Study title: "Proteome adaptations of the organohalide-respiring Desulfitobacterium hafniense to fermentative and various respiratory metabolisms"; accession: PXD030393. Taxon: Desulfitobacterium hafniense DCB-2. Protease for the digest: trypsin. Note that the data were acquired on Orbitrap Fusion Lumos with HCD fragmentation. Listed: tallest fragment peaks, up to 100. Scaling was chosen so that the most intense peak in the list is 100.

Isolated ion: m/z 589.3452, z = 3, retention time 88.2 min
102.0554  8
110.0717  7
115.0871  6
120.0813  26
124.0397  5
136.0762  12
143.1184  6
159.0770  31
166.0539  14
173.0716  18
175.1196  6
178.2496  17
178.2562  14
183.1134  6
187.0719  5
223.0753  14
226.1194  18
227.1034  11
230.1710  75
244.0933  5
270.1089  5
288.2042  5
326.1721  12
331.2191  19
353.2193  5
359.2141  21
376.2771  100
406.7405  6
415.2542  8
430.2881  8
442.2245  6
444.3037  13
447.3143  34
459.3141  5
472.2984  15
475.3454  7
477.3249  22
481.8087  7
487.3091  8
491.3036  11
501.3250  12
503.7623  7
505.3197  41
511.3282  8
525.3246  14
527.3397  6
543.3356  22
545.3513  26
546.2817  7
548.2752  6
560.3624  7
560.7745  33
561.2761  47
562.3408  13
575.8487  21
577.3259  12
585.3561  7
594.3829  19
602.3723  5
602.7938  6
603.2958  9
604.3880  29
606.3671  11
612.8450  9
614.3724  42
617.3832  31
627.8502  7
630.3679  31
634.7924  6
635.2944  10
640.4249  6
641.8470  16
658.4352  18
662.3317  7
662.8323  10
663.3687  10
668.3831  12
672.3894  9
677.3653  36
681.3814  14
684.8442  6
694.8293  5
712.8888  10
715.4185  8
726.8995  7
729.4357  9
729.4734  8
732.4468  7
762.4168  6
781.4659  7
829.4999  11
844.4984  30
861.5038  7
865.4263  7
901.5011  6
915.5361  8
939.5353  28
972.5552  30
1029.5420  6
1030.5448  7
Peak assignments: y1 376.2771, y2 477.3249, y4 681.3814, b1 331.2191, b2 444.3037, b3 545.3513, b4 658.4352, b5 729.4734, b6 844.4984, b7 915.5361, b8 972.5552, y2-H2O 459.3141, y3-CH4SO 560.3624, y4-CH4SO 617.3832, y4-H2O 663.3687, y9-NH3^2+ 546.2817, b3-H2O 527.3397, b4-H2O 640.4249, internal DAG 244.0933, whole tag 230.1710
First choice: [TMT6plex]-TLTIADAGIGM[Oxidation]TK[TMT6plex]
Confidence in the match: firm
Theoretical neutral mass: 1765.0061 Da
Error: +4.3 ppm
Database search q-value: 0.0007
Protein's organism: Desulfitobacterium hafniense
Stretches of unproven order: G10-M11